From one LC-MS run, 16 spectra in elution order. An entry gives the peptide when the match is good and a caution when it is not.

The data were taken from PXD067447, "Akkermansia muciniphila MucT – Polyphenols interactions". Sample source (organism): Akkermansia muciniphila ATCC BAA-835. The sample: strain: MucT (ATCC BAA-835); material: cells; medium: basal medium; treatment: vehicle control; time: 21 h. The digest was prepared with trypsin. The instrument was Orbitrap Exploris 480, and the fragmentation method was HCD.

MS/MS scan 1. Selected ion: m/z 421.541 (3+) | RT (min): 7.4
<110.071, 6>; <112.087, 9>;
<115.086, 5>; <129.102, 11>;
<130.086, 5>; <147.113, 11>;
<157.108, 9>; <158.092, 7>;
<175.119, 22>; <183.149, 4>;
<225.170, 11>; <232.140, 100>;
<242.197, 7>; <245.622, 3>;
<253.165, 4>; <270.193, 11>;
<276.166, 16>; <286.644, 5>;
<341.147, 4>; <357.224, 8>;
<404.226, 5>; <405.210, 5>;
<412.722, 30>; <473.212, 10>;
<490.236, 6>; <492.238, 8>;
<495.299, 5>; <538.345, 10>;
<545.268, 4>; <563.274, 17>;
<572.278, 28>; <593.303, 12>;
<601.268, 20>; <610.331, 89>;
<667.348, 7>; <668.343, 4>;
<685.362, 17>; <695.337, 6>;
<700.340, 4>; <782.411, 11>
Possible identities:
  SRNDQVATDTR [0.99]
Peak identities: 112.087 = Imm-R-NH3, 157.108 = y(1)-H2O, 158.092 = y(1)-NH3, 175.119 = y(1), 276.166 = y(2), 473.212 = b(4), 492.238 = y(4), 545.268 = y(5)-H2O, 563.274 = y(5), 601.268 = b(5), 700.340 = b(6)
Probable second peptide in the scan: RIPQDGR, 2+, precursor 421.24. Ions: 232.140 = y(2), 270.193 = b(2), 572.278 = y(5), 610.331 = b(5), 667.348 = b(6), 685.362 = y(6)

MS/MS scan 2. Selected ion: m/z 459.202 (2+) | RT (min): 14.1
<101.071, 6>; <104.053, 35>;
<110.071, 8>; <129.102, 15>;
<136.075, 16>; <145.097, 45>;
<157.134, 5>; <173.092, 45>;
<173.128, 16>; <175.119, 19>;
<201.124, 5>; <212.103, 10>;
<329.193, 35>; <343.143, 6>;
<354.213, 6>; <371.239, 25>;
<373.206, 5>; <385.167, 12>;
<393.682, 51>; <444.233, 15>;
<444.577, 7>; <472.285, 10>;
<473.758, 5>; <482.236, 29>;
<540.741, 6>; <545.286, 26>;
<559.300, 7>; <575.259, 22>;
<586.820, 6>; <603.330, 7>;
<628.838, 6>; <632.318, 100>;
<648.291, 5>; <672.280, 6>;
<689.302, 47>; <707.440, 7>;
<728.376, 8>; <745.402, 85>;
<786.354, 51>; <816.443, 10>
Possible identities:
  MPNMDGPR [0.99]
Peak identities: 104.053 = Imm-M, 175.119 = y(1), 329.193 = y(3), 343.143 = b(3), 385.167 = y(7)-NH3++, 393.682 = y(7)++, 575.259 = y(5), 672.280 = y(6)-NH3, 689.302 = y(6), 786.354 = y(7)

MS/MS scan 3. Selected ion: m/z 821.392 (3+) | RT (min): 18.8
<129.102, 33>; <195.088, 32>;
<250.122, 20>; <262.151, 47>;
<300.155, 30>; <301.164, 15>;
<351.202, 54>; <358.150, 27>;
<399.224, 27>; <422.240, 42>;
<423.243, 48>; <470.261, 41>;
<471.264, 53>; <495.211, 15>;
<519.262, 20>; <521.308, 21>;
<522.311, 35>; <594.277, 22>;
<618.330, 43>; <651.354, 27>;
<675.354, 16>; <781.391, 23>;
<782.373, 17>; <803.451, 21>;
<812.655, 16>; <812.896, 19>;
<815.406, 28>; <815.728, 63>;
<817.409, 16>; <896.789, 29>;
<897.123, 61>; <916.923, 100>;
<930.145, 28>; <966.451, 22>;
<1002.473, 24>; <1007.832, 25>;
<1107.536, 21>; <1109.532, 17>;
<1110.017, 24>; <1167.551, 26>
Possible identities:
  KGGGSEDRQPMQDAASLKQLDCK [0.60]
  LMNTAVPGDFHEETSRDQMKR [0.15]
Peak identities (top candidate): 129.102 = y(1)-H2O, 250.122 = y(2), 815.406 = p-H2O+++, 815.728 = p-NH3+++, 1167.551 = y(22)++

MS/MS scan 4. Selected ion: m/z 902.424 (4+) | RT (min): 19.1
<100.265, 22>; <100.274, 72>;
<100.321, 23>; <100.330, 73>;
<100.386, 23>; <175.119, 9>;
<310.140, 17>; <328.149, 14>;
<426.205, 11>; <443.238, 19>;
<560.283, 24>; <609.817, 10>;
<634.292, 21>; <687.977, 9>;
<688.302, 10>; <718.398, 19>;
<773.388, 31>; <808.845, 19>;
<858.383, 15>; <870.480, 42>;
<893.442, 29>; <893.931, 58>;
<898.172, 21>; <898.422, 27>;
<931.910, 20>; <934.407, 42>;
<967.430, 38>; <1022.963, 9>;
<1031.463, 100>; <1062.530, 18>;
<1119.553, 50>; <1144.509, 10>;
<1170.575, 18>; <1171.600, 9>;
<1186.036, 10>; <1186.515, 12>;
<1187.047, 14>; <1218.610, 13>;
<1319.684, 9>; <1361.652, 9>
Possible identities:
  NAEQQERHEQHGGDVFAQPETVGGASEGPFNKR [0.90]
Peak identities: 175.119 = y(1), 310.140 = int. PET-H2O, 328.149 = int. PET, 560.283 = y(11)++, 609.817 = y(12)++, 687.977 = b(18)+++, 718.398 = y(6), 773.388 = y(15)++, 808.845 = b(14)++, 858.383 = b(15)++, 898.172 = p-NH3++++, 898.422 = p-NH3++++ isotope, 931.910 = b(16)++, 967.430 = b(17)++, 1031.463 = b(18)++, 1062.530 = y(10), 1119.553 = y(11), 1144.509 = b(20)++, 1186.036 = b(21)-H2O++, 1186.515 = b(21)-NH3++, 1319.684 = y(13)

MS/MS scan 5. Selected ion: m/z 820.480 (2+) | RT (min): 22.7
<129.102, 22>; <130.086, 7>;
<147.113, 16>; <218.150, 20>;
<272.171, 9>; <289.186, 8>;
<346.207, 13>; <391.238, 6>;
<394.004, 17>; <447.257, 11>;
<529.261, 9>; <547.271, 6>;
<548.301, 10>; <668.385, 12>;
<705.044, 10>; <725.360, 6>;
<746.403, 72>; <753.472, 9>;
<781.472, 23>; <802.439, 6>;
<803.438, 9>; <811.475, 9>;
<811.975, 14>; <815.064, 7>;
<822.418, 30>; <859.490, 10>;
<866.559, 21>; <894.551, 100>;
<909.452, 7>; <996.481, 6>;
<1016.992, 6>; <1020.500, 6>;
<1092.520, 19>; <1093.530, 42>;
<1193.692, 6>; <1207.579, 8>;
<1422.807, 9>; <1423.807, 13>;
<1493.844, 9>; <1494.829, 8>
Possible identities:
  ARAAAINIIPTTTGAAK [0.99]
Peak identities: 129.102 = y(1)-H2O, 130.086 = y(1)-NH3, 147.113 = y(1), 218.150 = y(2), 289.186 = y(3), 346.207 = y(4), 391.238 = b(8)++, 447.257 = y(5), 529.261 = int. PTTTGA, 548.301 = y(6), 668.385 = b(7), 746.403 = y(8), 753.472 = a(8), 781.472 = b(8), 811.475 = p-H2O++, 811.975 = p-H2O++ isotope, 859.490 = y(9), 866.559 = a(9), 894.551 = b(9), 1193.692 = b(12), 1422.807 = b(15), 1423.807 = b(15) isotope, 1493.844 = b(16)

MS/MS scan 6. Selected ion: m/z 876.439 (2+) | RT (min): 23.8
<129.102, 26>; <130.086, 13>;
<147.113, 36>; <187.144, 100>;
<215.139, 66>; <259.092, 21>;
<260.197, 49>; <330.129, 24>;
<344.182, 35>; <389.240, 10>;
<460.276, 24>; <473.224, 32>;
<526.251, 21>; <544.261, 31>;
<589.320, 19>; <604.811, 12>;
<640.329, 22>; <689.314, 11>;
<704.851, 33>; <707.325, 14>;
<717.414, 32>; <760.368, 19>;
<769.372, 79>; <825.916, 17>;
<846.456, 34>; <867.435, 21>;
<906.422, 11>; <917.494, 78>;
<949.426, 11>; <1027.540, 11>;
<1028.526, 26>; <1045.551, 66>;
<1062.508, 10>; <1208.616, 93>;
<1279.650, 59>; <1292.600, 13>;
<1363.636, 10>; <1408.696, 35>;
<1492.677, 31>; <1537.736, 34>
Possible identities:
  TLEEAYQAEKEAELK [0.99]
Peak identities: 129.102 = y(1)-H2O, 130.086 = y(1)-NH3, 147.113 = y(1), 187.144 = a(2), 215.139 = b(2), 259.092 = int. EE, 260.197 = y(2), 330.129 = int. EEA, 344.182 = b(3), 389.240 = y(3), 460.276 = y(4), 473.224 = b(4), 526.251 = b(5)-H2O, 544.261 = b(5), 589.320 = y(5), 604.811 = y(10)++, 640.329 = y(11)++, 689.314 = b(6)-H2O, 704.851 = y(12)++, 707.325 = b(6), 717.414 = y(6), 760.368 = y(13)-H2O++, 769.372 = y(13)++, 825.916 = y(14)++, 846.456 = y(7), 867.435 = p-H2O++, 906.422 = b(8), 917.494 = y(8), 1027.540 = y(9)-H2O, 1028.526 = y(9)-NH3, 1045.551 = y(9), 1208.616 = y(10), 1279.650 = y(11), 1292.600 = b(11), 1363.636 = b(12), 1408.696 = y(12), 1492.677 = b(13), 1537.736 = y(13)

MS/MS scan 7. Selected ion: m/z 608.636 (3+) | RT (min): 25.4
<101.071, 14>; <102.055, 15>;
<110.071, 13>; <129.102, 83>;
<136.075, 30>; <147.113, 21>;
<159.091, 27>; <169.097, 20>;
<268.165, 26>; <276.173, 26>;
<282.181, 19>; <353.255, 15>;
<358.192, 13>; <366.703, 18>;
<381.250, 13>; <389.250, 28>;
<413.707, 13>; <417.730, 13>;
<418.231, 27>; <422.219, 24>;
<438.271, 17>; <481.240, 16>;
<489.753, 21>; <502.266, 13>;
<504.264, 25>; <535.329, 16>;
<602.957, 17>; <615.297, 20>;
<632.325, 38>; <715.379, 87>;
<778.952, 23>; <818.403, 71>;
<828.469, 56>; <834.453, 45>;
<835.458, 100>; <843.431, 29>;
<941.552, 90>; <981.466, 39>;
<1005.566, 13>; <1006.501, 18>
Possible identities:
  KRETAEQYWQDLEK [0.90]
Peak identities: 101.071 = Imm-Q, 102.055 = Imm-E, 129.102 = y(1)-H2O, 136.075 = Imm-Y, 147.113 = y(1), 159.091 = Imm-W, 358.192 = b(6)++, 413.707 = b(7)-NH3++, 422.219 = b(7)++, 504.264 = y(4), 602.957 = p-NH3+++, 615.297 = y(5)-NH3, 632.325 = y(5), 715.379 = b(6), 818.403 = y(6), 843.431 = b(7), 981.466 = y(7), 1006.501 = b(8)
Probable second peptide in the scan: IPAVPPVCPPPK, 2+, precursor 607.85. Ions: 282.181 = b(3), 381.250 = b(4), 438.271 = y(4), 834.453 = y(8)

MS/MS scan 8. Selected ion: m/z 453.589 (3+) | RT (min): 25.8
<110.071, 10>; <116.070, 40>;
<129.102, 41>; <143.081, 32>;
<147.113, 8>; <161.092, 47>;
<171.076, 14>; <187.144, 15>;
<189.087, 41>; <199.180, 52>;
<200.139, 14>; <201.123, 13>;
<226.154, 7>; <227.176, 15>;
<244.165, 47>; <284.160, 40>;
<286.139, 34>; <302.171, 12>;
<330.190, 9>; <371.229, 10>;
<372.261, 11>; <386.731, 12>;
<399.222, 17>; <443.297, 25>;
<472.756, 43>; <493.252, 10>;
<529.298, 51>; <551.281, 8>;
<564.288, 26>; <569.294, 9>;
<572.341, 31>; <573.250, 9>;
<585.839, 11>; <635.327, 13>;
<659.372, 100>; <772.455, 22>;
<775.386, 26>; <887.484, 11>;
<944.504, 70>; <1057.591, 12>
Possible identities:
  STLLGDISEAKPK [0.99]
Peak identities: 129.102 = y(1)-H2O, 147.113 = y(1), 161.092 = a(2), 171.076 = b(2)-H2O, 189.087 = b(2), 199.180 = int. LL-CO, 200.139 = int. AK, 201.123 = int. IS, 226.154 = y(2)-H2O, 227.176 = int. LL, 244.165 = y(2), 284.160 = b(3)-H2O, 286.139 = int. LGD, 302.171 = b(3), 330.190 = y(6)++, 372.261 = y(3), 386.731 = y(7)++, 399.222 = int. LLGD, 443.297 = y(4), 472.756 = y(9)++, 529.298 = y(10)++, 569.294 = b(6)-H2O, 572.341 = y(5), 585.839 = y(11)++, 659.372 = y(6), 772.455 = y(7), 887.484 = y(8), 944.504 = y(9), 1057.591 = y(10)

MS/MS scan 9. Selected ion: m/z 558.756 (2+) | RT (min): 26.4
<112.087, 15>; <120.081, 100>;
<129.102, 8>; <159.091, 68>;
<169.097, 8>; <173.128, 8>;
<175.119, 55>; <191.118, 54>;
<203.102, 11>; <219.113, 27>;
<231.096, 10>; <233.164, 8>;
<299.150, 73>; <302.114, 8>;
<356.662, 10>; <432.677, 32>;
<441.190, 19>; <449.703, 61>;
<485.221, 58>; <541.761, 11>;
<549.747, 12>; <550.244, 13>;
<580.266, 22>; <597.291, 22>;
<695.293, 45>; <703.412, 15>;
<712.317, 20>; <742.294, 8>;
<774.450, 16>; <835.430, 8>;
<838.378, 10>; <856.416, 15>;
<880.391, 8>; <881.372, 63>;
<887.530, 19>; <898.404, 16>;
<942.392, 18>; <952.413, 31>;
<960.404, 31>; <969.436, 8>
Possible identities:
  FAWDCYRR [0.99]
Peak identities: 112.087 = Imm-R-NH3, 120.081 = Imm-F, 159.091 = Imm-W, 175.119 = y(1), 191.118 = a(2), 219.113 = b(2), 299.150 = y(4)++, 302.114 = int. WD, 356.662 = y(5)++, 441.190 = y(6)-NH3++, 449.703 = y(6)++, 485.221 = y(7)++, 549.747 = p-H2O++, 550.244 = p-NH3++, 580.266 = y(4)-NH3, 597.291 = y(4), 695.293 = y(5)-NH3, 712.317 = y(5), 880.391 = y(6)-H2O, 881.372 = y(6)-NH3, 898.404 = y(6), 942.392 = b(7), 952.413 = y(7)-NH3, 969.436 = y(7)

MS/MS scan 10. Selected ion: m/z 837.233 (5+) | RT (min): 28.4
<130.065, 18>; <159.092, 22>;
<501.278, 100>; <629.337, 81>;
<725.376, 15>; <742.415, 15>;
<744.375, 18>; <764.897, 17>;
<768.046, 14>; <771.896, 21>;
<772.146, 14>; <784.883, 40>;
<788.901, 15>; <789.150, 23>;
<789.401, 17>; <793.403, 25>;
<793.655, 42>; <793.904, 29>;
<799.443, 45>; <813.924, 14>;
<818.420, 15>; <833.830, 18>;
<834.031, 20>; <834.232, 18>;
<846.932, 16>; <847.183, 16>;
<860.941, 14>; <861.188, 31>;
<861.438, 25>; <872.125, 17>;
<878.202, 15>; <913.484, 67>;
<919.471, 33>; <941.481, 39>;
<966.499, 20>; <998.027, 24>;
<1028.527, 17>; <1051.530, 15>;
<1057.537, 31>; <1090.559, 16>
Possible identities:
  HRVTNWTLLRDQTTDAGHQALKAPADWSVNGIQPAGTR [0.90]
Peak identities: 159.092 = Imm-W, 501.278 = y(5), 629.337 = y(6), 742.415 = y(7), 744.375 = b(19)+++, 768.046 = b(20)+++, 799.443 = y(8), 833.830 = p-NH3^5, 834.031 = p-NH3^5 isotope, 834.232 = p-NH3^5 2nd isotope, 872.125 = b(23)+++, 913.484 = y(9), 919.471 = b(15)++, 966.499 = b(26)+++, 1028.527 = b(27)+++, 1057.537 = b(28)+++, 1090.559 = b(29)+++

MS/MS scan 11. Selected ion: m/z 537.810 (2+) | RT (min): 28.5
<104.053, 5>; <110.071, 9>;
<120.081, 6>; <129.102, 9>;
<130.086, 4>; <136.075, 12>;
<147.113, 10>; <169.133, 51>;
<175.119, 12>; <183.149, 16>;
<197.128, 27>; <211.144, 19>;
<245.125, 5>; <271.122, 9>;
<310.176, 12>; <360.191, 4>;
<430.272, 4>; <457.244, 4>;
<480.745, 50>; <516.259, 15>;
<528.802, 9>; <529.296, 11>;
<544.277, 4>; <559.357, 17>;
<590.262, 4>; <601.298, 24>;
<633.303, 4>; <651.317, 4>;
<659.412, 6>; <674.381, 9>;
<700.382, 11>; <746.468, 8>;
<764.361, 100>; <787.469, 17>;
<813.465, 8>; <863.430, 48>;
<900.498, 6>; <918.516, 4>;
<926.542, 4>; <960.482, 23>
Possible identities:
  MRLDALLSR [0.99]
Peak identities: 104.053 = Imm-M, 175.119 = y(1), 245.125 = y(2)-NH3, 271.122 = b(2)-NH3, 516.259 = b(4), 528.802 = p-H2O++, 529.296 = p-NH3++, 559.357 = y(5), 674.381 = y(6), 700.382 = b(6), 787.469 = y(7), 813.465 = b(7), 900.498 = b(8), 926.542 = y(8)-NH3
Probable second peptide in the scan: LPVYGSFYK, 2+, precursor 537.29. Ions: 147.113 = y(1), 211.144 = b(2), 310.176 = y(2), 457.244 = y(3), 544.277 = y(4), 601.298 = y(5), 764.361 = y(6), 863.430 = y(7), 960.482 = y(8)

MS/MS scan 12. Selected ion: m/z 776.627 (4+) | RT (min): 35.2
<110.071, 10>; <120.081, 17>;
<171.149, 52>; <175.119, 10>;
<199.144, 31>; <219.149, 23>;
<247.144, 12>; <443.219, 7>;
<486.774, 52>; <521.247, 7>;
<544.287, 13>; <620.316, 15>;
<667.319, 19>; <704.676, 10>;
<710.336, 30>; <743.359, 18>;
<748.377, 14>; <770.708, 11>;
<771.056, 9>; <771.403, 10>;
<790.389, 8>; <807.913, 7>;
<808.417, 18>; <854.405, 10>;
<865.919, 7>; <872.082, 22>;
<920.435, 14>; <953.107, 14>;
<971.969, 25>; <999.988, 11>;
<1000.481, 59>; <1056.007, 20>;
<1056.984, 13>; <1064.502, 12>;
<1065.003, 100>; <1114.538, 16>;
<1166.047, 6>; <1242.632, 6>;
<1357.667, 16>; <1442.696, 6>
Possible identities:
  FVVGSPWDDKSYEWSNEHVNLPWRR [0.60]
Peak identities: 110.071 = Imm-H, 120.081 = Imm-F, 175.119 = y(1), 219.149 = a(2), 247.144 = b(2), 872.082 = y(20)+++, 953.107 = y(23)+++, 1166.047 = y(18)++

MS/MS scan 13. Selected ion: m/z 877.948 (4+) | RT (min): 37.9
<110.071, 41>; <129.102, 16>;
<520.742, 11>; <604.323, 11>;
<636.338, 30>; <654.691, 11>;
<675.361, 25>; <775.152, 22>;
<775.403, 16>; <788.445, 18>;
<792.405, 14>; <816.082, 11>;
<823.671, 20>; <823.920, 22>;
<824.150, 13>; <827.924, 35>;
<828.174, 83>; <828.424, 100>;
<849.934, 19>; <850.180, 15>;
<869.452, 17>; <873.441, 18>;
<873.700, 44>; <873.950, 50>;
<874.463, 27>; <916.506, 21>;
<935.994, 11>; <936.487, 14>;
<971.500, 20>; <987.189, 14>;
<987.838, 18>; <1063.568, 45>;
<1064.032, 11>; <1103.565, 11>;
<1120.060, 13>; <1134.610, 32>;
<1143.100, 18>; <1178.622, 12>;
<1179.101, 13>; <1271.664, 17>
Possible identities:
  LSPDHGTAFNLAGTGKANPSSTIHAFQLAVQMAR [0.90]
Peak identities: 110.071 = Imm-H, 520.742 = b(10)++, 604.323 = y(5), 636.338 = y(11)++, 675.361 = y(6), 775.403 = b(16)-H2O++, 788.445 = y(7), 792.405 = b(24)+++, 816.082 = b(25)+++, 827.924 = y(32)++++, 828.174 = y(32)++++ isotope, 828.424 = y(32)++++ 2nd isotope, 873.441 = p-H2O++++, 873.700 = p-NH3++++, 873.950 = p-NH3++++ isotope, 916.506 = y(8), 935.994 = y(17)++, 936.487 = y(17)++ isotope, 971.500 = y(18)++, 987.189 = y(29)+++, 1063.568 = y(9), 1103.565 = y(32)+++, 1134.610 = y(10), 1143.100 = y(22)++, 1178.622 = y(23)++, 1179.101 = b(24)-H2O++, 1271.664 = y(11)

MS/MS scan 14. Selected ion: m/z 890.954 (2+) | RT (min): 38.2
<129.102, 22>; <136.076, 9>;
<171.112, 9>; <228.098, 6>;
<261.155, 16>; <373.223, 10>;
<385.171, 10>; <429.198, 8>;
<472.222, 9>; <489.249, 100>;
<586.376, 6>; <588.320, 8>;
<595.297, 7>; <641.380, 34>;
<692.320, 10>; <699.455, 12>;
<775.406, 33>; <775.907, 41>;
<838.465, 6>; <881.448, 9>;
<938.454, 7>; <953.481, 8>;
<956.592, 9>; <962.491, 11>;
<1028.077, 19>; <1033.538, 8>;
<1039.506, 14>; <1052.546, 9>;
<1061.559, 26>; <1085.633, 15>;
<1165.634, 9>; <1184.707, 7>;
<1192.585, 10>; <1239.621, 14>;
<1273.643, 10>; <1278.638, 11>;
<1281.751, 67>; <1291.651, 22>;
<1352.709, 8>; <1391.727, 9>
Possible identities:
  GLEEISLTFVSGSAGEGK [0.90]
Peak identities: 129.102 = y(1)-H2O, 171.112 = b(2), 429.198 = b(4), 692.320 = y(8), 938.454 = y(10), 1039.506 = y(11), 1239.621 = y(13), 1352.709 = y(14)
Probable second peptide in the scan: SSAPFKPLYESALPVEEKLNIIAR, 3+, precursor 891.50. Ions: 699.455 = y(6), 956.592 = y(8), 1085.633 = y(9), 1184.707 = y(10), 1278.638 = b(12), 1281.751 = y(11), 1391.727 = b(13)

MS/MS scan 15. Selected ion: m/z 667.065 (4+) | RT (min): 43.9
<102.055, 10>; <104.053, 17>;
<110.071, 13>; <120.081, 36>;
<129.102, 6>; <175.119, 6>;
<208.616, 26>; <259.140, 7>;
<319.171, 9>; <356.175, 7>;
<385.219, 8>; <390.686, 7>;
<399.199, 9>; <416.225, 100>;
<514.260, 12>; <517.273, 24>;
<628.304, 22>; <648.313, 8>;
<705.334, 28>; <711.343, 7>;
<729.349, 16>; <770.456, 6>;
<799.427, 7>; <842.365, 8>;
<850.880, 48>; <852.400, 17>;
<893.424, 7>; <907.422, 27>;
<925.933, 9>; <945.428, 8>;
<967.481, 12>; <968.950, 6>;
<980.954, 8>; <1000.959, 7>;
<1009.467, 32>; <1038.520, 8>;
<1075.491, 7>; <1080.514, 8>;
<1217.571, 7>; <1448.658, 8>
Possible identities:
  RLDENTSEENFLHDLFGMTPGSR [0.99]
Peak identities: 102.055 = Imm-E, 104.053 = Imm-M, 110.071 = Imm-H, 120.081 = Imm-F, 175.119 = y(1), 208.616 = y(4)++, 259.140 = y(5)++, 319.171 = y(3), 356.175 = b(6)-H2O++, 385.219 = b(3), 399.199 = y(4)-NH3, 416.225 = y(4), 514.260 = b(4), 517.273 = y(5), 628.304 = b(5), 648.313 = y(6), 705.334 = y(7), 711.343 = b(6)-H2O, 729.349 = b(6), 842.365 = b(14)-NH3++, 850.880 = b(14)++, 852.400 = y(8), 907.422 = b(15)++, 945.428 = b(8), 968.950 = y(17)++, 980.954 = b(16)++, 1000.959 = b(17)-NH3++, 1009.467 = b(17)++, 1080.514 = y(10), 1217.571 = y(11), 1448.658 = b(12)

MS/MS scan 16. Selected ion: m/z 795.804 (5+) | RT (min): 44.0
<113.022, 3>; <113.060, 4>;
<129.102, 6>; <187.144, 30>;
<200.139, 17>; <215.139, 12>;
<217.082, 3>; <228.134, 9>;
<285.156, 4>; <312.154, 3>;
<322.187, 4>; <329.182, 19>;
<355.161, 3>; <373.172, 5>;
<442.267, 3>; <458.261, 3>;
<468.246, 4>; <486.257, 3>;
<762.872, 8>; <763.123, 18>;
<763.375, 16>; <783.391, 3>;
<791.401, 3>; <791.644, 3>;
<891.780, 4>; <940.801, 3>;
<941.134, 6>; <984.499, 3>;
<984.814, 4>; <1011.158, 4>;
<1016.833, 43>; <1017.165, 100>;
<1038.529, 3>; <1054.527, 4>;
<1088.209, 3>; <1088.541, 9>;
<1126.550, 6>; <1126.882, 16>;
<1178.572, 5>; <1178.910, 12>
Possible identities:
  TINIGVDTLPMFPLDASDRNRTSPFAFTGNKFEFR [0.90]
Peak identities: 187.144 = a(2), 215.139 = b(2), 285.156 = int. NIG, 312.154 = b(3)-NH3, 322.187 = y(2), 329.182 = b(3), 373.172 = int. GVDT, 442.267 = b(4), 783.391 = y(20)+++, 891.780 = y(23)+++, 940.801 = y(24)+++, 941.134 = y(24)+++ isotope, 1016.833 = y(26)+++, 1017.165 = y(26)+++ isotope, 1054.527 = y(27)+++, 1088.209 = y(28)+++, 1088.541 = y(28)+++ isotope, 1178.572 = y(31)+++, 1178.910 = y(31)+++ isotope